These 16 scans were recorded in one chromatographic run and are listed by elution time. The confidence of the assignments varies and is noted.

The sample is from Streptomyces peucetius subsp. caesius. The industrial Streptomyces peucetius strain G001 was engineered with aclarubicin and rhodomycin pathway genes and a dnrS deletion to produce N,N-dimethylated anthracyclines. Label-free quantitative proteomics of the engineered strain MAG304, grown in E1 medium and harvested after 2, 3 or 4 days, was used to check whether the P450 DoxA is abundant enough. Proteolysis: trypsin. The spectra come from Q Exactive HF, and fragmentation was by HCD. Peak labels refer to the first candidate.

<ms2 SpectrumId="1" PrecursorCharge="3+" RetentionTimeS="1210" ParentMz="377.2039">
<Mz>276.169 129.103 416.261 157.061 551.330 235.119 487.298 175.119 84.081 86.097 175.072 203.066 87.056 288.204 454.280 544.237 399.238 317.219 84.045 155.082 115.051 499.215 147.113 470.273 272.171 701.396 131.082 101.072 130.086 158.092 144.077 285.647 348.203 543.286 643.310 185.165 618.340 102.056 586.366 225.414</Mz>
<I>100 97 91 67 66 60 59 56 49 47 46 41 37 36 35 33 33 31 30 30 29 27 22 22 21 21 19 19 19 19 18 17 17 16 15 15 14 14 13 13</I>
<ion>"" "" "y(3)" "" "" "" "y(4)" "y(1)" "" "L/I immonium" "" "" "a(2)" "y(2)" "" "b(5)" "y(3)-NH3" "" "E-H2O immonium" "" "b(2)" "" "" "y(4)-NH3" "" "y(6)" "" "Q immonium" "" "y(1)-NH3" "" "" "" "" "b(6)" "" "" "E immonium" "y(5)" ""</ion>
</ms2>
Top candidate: GGEK(+57.02)DVAQIR
How sure: 0.40
Could also be: (+57.02)-GGEKDVAQIR (0.25); GGE(+57.02)KDVAQIR (0.10)
Same sequence; the site is what is uncertain.

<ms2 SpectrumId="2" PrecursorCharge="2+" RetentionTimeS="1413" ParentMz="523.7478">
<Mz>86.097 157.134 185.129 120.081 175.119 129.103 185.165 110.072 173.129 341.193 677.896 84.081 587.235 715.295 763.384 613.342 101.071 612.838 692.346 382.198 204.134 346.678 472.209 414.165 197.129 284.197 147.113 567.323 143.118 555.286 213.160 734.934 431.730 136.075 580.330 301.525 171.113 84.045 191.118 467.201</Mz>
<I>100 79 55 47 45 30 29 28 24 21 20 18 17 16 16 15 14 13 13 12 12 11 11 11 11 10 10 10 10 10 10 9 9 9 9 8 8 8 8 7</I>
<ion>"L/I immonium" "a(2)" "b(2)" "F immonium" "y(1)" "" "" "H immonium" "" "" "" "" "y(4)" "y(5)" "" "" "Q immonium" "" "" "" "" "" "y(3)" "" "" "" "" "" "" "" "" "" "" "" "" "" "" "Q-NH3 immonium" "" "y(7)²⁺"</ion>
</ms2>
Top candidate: LAFQN(+0.98)C(+57.02)HR
How sure: 0.99

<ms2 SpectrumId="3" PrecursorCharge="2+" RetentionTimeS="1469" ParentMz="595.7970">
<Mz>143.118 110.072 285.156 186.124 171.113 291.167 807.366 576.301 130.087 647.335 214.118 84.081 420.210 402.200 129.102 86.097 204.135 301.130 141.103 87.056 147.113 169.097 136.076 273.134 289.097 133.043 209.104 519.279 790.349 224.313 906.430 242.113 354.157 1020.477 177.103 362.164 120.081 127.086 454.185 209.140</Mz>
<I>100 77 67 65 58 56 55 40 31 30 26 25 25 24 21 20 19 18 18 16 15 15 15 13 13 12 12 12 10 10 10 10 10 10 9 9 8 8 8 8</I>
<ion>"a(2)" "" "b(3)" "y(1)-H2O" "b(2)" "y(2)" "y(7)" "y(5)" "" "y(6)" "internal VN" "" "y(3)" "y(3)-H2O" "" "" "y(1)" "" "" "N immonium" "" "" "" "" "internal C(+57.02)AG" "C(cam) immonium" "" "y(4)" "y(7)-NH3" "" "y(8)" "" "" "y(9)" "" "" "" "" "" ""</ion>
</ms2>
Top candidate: AVNVC(+57.02)AGVESK(+57.02)
How sure: 0.40
Could also be: AVNVC(+57.02)AGVE(+57.02)SK (0.15)
Same sequence; the site is what is uncertain.

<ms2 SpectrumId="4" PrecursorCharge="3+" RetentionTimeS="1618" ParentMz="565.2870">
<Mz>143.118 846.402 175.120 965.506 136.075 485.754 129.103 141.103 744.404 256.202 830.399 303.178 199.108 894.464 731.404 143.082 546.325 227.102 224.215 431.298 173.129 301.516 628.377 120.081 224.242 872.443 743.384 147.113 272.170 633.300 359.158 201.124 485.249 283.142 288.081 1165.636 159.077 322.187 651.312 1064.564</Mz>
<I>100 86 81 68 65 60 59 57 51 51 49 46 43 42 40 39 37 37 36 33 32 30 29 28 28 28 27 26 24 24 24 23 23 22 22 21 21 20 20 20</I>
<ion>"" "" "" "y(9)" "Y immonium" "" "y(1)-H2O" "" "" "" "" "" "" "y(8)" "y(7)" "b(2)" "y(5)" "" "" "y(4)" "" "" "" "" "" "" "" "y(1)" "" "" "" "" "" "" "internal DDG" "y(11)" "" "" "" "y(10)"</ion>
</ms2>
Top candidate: AADDGVTVAYGQN(+0.98)GKVK
How sure: 0.98

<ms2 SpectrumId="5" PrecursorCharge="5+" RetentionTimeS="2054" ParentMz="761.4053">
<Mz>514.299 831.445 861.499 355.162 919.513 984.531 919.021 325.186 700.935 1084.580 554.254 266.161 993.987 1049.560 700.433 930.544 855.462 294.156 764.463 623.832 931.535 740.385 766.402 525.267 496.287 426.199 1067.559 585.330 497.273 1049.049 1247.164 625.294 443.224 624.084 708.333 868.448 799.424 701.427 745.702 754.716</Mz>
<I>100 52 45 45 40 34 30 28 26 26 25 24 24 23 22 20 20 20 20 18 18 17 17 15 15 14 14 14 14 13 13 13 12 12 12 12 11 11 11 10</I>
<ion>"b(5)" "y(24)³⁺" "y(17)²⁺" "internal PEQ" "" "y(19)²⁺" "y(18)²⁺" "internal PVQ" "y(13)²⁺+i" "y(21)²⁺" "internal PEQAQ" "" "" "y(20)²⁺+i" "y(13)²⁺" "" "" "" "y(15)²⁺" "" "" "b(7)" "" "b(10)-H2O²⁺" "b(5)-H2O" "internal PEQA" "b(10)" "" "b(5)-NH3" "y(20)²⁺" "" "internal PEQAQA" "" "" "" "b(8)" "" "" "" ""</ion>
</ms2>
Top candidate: KQTGVPEQAQATAPVQAEMN(+0.98)GHGAPTAPRPLAKPPVR at M+1
How sure: 0.90

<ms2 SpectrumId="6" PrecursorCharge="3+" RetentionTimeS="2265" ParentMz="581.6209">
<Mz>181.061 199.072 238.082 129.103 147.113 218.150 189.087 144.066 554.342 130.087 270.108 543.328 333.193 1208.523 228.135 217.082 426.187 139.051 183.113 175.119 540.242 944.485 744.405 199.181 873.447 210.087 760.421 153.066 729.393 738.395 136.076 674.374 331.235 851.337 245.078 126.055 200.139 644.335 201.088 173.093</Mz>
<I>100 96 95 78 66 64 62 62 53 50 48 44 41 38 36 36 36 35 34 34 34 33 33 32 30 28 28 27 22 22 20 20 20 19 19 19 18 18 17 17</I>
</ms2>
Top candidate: no reliable match

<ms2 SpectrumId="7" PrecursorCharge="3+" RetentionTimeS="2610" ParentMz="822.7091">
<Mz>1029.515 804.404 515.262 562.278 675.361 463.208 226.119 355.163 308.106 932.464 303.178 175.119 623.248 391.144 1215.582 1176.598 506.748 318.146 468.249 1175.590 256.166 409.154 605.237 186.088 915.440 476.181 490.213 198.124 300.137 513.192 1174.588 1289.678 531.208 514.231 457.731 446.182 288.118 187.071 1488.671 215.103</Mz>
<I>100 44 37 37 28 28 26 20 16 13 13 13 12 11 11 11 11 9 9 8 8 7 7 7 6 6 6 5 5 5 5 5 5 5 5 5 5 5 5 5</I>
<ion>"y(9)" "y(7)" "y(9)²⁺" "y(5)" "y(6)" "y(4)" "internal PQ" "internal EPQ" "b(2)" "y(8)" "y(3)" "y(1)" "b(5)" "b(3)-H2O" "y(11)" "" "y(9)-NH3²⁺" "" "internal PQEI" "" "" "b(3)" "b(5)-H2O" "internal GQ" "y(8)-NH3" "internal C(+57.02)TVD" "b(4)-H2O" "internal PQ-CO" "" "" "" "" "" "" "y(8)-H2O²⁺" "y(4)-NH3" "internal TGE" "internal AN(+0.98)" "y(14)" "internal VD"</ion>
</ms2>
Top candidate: FC(+57.02)TVDVGQAN(+0.98)GTGEPQEIVC(+57.02)GAR
How sure: 0.90

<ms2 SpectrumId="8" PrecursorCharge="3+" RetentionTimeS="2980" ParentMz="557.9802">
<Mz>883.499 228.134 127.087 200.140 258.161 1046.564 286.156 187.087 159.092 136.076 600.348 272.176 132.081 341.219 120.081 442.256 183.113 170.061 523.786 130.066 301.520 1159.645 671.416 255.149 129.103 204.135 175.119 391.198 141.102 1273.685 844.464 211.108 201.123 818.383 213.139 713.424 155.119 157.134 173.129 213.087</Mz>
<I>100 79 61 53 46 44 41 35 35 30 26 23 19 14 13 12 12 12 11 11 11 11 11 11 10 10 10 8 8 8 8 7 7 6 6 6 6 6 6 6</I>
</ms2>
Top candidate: none found

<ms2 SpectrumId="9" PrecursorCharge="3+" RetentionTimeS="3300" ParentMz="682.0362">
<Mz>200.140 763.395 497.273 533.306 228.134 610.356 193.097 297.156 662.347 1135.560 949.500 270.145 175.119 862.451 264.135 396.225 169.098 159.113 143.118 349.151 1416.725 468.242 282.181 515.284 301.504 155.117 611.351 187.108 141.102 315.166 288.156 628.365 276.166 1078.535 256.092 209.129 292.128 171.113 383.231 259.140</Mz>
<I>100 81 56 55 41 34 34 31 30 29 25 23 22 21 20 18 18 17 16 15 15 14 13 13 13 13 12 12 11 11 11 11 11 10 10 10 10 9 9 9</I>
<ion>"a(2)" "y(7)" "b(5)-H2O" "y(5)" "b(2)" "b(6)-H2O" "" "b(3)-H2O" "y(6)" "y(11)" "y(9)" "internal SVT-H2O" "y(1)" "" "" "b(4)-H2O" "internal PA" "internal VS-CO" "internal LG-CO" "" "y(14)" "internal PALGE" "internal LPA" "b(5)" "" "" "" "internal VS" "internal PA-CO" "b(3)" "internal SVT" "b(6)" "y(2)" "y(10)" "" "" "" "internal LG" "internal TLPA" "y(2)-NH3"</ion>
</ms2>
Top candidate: (+57.02)-AVSVTLPALGESVTEGTVTR
How sure: 0.70

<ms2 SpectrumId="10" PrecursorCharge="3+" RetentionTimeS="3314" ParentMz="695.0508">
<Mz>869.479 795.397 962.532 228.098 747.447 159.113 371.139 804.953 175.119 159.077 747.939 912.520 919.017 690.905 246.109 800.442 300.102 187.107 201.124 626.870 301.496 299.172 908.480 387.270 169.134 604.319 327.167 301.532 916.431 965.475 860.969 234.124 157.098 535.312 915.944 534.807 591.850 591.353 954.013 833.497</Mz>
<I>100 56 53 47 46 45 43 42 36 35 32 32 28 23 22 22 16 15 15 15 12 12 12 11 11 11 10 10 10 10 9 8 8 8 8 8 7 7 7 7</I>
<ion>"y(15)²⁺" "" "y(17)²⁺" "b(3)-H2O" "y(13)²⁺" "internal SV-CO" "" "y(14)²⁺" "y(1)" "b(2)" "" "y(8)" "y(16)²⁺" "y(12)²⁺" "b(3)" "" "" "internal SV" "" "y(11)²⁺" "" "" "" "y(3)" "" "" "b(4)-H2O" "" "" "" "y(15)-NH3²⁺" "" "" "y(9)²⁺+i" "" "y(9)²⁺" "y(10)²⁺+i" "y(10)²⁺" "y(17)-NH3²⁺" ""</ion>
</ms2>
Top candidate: SASVEDLQALRPVAEEIVR at M+1
How sure: 0.99

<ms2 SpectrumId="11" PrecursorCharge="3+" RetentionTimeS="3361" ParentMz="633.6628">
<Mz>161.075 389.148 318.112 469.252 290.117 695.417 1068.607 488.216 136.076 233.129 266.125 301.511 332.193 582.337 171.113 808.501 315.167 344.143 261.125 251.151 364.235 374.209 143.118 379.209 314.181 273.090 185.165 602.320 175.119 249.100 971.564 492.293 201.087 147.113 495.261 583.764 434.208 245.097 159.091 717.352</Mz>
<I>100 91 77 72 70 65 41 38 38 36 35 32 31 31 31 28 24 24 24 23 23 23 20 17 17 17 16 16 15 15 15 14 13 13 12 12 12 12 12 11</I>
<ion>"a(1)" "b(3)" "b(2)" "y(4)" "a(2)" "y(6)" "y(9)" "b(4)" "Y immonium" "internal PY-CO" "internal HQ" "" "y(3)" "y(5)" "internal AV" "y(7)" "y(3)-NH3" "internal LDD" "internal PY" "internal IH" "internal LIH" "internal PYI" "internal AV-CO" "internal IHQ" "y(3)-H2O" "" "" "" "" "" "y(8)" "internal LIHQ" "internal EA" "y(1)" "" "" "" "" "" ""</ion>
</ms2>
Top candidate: (+57.02)-MEAVLDDPYILIHQGK
How sure: 0.70

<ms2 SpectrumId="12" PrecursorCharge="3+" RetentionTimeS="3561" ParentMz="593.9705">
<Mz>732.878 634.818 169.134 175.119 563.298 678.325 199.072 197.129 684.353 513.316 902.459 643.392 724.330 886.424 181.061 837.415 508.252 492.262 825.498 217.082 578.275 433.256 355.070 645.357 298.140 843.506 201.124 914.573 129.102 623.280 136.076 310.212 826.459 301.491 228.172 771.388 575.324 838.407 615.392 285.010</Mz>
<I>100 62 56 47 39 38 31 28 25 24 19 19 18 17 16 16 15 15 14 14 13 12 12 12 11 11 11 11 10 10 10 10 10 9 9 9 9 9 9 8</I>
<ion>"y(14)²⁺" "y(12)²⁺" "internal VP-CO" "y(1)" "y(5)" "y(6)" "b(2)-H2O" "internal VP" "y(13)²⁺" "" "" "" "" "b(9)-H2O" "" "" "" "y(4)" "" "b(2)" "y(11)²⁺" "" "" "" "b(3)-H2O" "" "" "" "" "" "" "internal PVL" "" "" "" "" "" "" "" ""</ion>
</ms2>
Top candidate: ESVPVLAGEVVDASVMR, carrying a sodium ion in place of a proton (+21.982 Da) at an undetermined site
How sure: 0.90

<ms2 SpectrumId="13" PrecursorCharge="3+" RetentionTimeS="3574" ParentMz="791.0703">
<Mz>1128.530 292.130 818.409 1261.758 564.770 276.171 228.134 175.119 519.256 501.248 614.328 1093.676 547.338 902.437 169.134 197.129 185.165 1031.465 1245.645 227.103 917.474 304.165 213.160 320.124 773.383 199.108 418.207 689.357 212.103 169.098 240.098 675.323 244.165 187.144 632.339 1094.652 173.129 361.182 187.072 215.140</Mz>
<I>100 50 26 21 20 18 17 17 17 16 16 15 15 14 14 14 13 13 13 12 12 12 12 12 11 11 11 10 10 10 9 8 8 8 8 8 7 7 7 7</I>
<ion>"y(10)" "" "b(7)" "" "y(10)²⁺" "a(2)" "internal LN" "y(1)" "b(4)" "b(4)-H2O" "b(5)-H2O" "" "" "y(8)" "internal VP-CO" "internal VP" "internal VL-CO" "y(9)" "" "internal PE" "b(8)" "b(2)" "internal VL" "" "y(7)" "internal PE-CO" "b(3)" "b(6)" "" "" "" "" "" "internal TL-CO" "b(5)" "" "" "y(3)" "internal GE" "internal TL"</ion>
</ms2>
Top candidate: (+57.02)-VFNTLGEVLNVPEENANIGER
How sure: 0.75

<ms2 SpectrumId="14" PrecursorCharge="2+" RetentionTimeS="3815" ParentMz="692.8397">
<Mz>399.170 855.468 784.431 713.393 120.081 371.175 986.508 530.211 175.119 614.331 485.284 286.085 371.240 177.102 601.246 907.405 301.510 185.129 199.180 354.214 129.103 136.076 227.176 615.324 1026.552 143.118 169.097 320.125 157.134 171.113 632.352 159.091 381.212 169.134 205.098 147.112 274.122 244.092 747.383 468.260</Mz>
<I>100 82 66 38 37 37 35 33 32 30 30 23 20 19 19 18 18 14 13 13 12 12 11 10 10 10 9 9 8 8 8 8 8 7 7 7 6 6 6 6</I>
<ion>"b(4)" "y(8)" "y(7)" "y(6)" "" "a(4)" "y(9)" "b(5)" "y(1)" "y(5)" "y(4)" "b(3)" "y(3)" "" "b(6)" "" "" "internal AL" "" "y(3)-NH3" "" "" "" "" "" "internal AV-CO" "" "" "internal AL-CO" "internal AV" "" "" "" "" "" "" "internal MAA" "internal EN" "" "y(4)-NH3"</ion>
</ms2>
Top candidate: C(+39.99)AALMAAVENPVR
How sure: 0.70

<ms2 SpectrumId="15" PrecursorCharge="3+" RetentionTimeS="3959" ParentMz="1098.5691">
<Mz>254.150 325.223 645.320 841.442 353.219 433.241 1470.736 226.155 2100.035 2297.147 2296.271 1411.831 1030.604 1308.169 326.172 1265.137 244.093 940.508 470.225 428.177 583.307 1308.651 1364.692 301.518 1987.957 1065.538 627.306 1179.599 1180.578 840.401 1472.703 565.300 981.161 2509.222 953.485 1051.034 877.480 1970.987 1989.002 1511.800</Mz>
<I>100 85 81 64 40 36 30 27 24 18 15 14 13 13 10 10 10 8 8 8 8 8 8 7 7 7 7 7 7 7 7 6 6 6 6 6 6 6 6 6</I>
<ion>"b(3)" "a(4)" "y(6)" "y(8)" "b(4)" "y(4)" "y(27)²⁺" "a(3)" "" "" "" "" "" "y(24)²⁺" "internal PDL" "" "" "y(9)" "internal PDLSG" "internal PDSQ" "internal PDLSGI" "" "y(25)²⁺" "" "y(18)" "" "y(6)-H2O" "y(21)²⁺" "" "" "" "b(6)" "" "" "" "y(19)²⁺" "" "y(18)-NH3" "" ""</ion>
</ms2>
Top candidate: VPGVPDLSGIQEIGASFDRVEWVPVPDSQAK at M+1
How sure: 0.90

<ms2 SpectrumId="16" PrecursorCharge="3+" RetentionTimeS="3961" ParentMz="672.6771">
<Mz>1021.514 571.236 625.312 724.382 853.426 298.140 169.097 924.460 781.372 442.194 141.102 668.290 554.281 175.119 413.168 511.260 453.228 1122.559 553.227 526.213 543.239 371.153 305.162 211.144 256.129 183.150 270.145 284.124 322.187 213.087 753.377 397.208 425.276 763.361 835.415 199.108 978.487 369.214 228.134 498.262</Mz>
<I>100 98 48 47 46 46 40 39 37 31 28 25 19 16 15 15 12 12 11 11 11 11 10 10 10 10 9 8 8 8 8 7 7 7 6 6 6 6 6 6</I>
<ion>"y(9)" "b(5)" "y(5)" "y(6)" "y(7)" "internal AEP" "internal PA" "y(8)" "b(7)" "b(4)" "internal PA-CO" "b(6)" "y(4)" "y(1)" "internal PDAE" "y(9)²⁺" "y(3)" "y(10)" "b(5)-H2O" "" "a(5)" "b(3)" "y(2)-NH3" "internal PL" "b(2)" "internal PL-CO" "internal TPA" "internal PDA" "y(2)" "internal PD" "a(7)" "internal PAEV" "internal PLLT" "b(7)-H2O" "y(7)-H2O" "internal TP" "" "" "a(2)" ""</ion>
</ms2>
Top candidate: (+57.02)-TPDAEPLLTPAEVATMFR
How sure: 0.70